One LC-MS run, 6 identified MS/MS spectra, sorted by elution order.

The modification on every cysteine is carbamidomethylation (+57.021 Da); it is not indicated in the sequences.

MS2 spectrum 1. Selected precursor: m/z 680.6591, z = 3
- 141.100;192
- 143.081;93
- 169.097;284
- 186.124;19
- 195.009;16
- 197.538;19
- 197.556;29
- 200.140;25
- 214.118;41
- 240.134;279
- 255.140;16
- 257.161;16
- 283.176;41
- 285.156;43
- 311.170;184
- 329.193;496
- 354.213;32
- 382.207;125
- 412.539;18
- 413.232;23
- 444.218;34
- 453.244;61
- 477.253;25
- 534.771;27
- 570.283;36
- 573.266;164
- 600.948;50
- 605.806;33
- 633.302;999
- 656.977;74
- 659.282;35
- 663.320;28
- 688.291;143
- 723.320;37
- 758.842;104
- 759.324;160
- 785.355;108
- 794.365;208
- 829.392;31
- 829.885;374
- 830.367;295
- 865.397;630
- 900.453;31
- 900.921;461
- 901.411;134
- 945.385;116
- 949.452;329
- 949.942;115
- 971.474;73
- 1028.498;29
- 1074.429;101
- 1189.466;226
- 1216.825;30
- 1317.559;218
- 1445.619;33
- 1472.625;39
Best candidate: AAPAAAAAKKDEDAADEDGPR
Posterior probability: 99%
Fragment matches: y19³⁺ 633.302, y17²⁺ 865.397, y3 329.193, y18²⁺ 900.921, y16²⁺ 829.885, y19²⁺ 949.452, y8 830.367, internal AP 169.097, b3 240.134, y11 1189.466, y12 1317.559, y15²⁺ 794.365, b4 311.170, y5 573.266, y7 759.324, y6 688.291, b5 382.207, y9 945.385, y15-H2O²⁺ 785.355, y14²⁺ 758.842, y10 1074.429, b2 143.081, y20³⁺ 656.977, b6 453.244, y18³⁺ 600.948, internal AAAA 285.156, a4 283.176, internal AAA 214.118, y13²⁺ 723.320, y12²⁺ 659.282, y4 444.218, b13²⁺ 605.806, a5 354.213, internal AK 200.140, y2-NH3 255.140

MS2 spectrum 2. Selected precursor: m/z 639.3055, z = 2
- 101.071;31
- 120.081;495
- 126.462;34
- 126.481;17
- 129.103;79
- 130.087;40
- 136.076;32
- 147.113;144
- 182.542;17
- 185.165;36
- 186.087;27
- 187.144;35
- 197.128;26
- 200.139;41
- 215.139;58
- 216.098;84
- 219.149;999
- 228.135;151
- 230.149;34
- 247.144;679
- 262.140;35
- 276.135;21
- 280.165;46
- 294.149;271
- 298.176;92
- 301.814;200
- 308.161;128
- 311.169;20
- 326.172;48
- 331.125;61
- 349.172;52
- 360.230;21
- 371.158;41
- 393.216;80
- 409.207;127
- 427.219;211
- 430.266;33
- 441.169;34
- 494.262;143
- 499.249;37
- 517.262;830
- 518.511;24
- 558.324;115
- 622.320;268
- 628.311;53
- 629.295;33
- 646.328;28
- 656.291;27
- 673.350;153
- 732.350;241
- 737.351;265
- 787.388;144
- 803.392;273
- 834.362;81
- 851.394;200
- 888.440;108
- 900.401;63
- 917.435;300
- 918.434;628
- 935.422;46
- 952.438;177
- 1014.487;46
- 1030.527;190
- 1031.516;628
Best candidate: [Gln->pyro-Glu]-QTITNDGATVM[Oxidation]K
Posterior probability: 99%
Fragment matches: y2 294.149, y6 622.320, y7 737.351, b4 427.219, y8 851.394, y9 952.438, y7-CH4SO 673.350, y1 147.113, y4 494.262, b3-H2O 308.161, b4-H2O 409.207, y6-CH4SO 558.324, y9-CH4SO 888.440, a3 298.176, y8-NH3 834.362, y3 393.216, y1-H2O 129.103, internal TND 331.125, b3 326.172, y9-NH3 935.422, y1-NH3 130.087, y2-CH4SO 230.149, y4-CH4SO 430.266, imm. Q 101.071, b6 656.291
Looks chimeric with: FVINASQPASDK (2+), giving b2 247.144, y2 262.140, y3 349.172, b3 360.230, y5 517.262, y7 732.350, y8 803.392, y9 917.435

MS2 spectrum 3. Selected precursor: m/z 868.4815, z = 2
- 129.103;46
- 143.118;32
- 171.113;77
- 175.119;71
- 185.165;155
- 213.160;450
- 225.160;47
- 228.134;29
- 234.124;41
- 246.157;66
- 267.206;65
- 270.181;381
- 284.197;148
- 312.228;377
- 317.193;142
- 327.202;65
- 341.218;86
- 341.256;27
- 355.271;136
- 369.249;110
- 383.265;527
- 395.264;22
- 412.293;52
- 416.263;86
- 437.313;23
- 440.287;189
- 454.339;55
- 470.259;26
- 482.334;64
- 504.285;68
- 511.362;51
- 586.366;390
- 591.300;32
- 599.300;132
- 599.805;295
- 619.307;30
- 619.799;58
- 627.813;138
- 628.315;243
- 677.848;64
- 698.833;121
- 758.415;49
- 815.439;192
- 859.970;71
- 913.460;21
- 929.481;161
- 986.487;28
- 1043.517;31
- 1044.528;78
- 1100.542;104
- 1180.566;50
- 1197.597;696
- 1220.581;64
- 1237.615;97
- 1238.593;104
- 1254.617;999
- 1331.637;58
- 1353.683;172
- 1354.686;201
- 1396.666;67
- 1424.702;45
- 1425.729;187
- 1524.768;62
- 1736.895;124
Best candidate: VLVAVGPGNNGGDGLVAAR
Posterior probability: 90%
Fragment matches: y14 1254.617, y13 1197.597, b4 383.265, b2 213.160, y6 586.366, internal VAV 270.181, b3 312.228, y15 13C 1354.686, y9 815.439, y15 1353.683, y10 929.481, a2 185.165, internal LVA 284.197, y3 317.193, y14²⁺ 627.813, a4 355.271, y13²⁺ 599.300, y12 1100.542, internal GLVA 341.218, y4 416.263, internal VA 171.113, y1 175.119, precursor-NH3²⁺ 859.970, y2 246.157, internal VAVG 327.202, b5 482.334, a5 454.339, y13-NH3 1180.566, y8 758.415, internal VA-CO 143.118, y11 1043.517, internal AVG 228.134

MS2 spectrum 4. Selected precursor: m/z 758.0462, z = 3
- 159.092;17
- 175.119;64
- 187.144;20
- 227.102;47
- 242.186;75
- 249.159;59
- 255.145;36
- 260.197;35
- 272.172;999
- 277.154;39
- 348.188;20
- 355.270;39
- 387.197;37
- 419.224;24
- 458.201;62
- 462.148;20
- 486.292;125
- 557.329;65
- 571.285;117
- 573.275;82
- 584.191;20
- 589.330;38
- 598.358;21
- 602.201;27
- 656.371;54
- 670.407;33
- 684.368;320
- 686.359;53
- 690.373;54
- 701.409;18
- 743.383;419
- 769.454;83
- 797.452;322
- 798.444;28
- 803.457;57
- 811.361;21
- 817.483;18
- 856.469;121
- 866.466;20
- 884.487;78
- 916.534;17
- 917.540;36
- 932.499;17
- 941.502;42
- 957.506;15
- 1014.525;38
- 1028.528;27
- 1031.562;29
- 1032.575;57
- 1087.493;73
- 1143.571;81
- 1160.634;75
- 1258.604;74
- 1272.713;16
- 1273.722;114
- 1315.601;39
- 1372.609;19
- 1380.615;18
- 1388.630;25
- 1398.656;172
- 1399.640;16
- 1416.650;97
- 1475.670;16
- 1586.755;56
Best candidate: RGEDLIISGSDDGTIGIWDPR
Posterior probability: 99%
Fragment matches: y2 272.172, y6 743.383, b7 797.452, b6 684.368, b14-H2O 1398.656, y7 856.469, b5 571.285, b14 1416.650, a7 769.454, y4 573.275, b11 1143.571, b8 884.487, b12 1258.604, y1 175.119, b4 458.201, b16 1586.755, a6 656.371, y5 686.359, b9 941.502, b13 1315.601, y9 1014.525, y3 387.197, y2-NH3 255.145, b10 1028.528, y13 1388.630, b8-H2O 866.466, imm. W 159.092, b14-NH3 1399.640, y14 1475.670, y8 957.506
Looks chimeric with: LYIEQHSTDPATYDM[Oxidation]DAQDFLAPEIK (4+), giving y2 260.197, b2 277.154, y4 486.292, y5 557.329, y6 670.407, y7 817.483, y8 932.499

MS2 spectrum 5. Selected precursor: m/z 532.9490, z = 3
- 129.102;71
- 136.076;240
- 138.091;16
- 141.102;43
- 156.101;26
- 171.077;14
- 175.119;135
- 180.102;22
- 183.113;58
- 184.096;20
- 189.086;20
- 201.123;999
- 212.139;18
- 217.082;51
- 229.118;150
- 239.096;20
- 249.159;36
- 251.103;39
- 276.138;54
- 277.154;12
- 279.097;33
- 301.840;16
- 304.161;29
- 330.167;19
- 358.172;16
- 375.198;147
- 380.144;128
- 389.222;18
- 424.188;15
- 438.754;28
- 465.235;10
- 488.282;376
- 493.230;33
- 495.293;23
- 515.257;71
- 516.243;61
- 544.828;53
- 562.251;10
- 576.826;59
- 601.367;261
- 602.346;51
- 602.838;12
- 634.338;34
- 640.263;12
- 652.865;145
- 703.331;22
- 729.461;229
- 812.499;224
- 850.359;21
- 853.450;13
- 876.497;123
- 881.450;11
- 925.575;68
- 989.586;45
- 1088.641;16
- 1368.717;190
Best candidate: DLTDYLM[Oxidation]KILAER
Posterior probability: 99%
Fragment matches: a2 201.123, y4 488.282, y5 601.367, imm. Y 136.076, y6 729.461, y7-CH4SO 812.499, y11 1368.717, b2 229.118, y3 375.198, y1 175.119, internal TDY 380.144, y7 876.497, y9²⁺ 576.826, internal M[Oxidation]K 276.138, y9-CH4SO²⁺ 544.828, internal TD 217.082, y8 989.586, internal DY-CO 251.103, internal YL-CO 249.159, y10²⁺ 634.338, internal LTDY 493.230, internal DY 279.097, y2 304.161, y7²⁺ 438.754, y8²⁺ 495.293, b6-H2O 703.331, b7-H2O 850.359, internal TD-CO 189.086, b3 330.167, internal LM[Oxidation]K 389.222, y3-NH3 358.172, y9-CH4SO 1088.641, internal YLM[Oxidation] 424.188, internal YL 277.154

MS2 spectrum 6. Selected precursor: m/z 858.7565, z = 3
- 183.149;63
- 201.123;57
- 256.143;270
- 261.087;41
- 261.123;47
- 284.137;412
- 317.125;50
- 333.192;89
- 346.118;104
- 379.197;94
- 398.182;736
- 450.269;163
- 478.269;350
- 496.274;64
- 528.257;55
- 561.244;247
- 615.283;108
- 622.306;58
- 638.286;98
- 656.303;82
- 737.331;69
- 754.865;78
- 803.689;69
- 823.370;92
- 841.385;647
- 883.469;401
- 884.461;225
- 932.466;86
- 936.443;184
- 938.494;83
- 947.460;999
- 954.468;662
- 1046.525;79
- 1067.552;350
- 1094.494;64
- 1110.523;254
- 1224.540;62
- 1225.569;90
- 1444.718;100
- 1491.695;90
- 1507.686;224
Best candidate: EPLGVCGQIIPWNYPLDM[Oxidation]AAWK
Posterior probability: 90%
Fragment matches: y8 947.460, internal PWN 398.182, b9 954.468, b8 841.385, internal PW 284.137, y8-CH4SO 883.469, b10 1067.552, b5-H2O 478.269, internal PW-CO 256.143, y9 1110.523, internal PWNY 561.244, y12 1507.686, b9-H2O 936.443, internal PLDM[Oxidation]AA 615.283, internal CGQ 346.118, b6-H2O 638.286, b4-H2O 379.197, b8-H2O 823.370, y2 333.192, b6 656.303, y9-CH4SO 1046.525, y6 737.331, b5 496.274, y5 622.306, internal GVC 317.125, internal YP 261.123

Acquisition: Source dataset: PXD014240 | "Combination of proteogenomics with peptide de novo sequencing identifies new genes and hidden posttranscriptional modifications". The analysed material came from Sordaria macrospora. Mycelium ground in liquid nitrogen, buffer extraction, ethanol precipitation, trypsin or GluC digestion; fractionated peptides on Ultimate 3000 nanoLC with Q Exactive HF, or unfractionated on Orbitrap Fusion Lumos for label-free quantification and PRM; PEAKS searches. Conditions of this sample: strain: R19027 (wild type); genotype: wild type; genome: PRJNA391581; material: mycelium; time: 7 days; medium: BMM liquid medium; method: trypsin digestion, pH 8. Protein cleavage by trypsin.